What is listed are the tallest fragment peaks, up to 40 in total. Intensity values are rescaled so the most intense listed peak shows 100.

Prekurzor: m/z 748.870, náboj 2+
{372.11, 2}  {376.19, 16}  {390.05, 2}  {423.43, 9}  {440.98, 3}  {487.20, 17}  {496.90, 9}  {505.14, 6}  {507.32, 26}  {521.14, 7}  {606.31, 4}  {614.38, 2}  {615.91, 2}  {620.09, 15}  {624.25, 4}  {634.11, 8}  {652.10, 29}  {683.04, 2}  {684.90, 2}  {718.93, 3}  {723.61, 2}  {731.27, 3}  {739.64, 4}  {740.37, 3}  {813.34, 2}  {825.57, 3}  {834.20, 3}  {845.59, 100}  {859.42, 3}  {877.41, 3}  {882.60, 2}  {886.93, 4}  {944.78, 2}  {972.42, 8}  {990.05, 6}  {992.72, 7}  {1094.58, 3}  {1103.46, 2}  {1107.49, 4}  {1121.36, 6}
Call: EEMDFPQLMK(tmt)
Certainty: 0.99
Alternative assignments: n/a
Elemental formula: C63[13C]4H106N13[15N]O20S2 | Intensity explained: 78% | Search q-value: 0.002 | Neutral mass: 1495.725 Da
Matched peaks: y1 = 376.19, y2 = 507.32, y5 = 845.59, y5++ = 423.43, y6++ = 496.90, y7 = 1107.49, b3 = 390.05, b4 = 505.14, b5 = 652.10, b7 = 877.41, b9 = 1121.36, b3-H2O = 372.11, b4-H2O = 487.20, b5-H2O = 634.11, b8-H2O = 972.42, b9-H2O = 1103.46, y3 or y8++ = 620.09

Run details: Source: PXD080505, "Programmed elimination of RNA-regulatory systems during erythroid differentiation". The study covers Homo sapiens and Mus musculus. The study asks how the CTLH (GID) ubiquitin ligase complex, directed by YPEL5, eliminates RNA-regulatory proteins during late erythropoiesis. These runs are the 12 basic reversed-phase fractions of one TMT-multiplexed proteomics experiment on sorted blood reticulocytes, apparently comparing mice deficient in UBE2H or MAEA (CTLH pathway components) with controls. Recorded for this sample: material: sorted blood reticulocytes; method: TMT multiplexed, SPS-MS3 with FAIMS; fraction: BPRP fraction 11. The protease used was trypsin. Fragmentation was carried out by CID. Expect fragment mass errors of up to 0.5 m/z.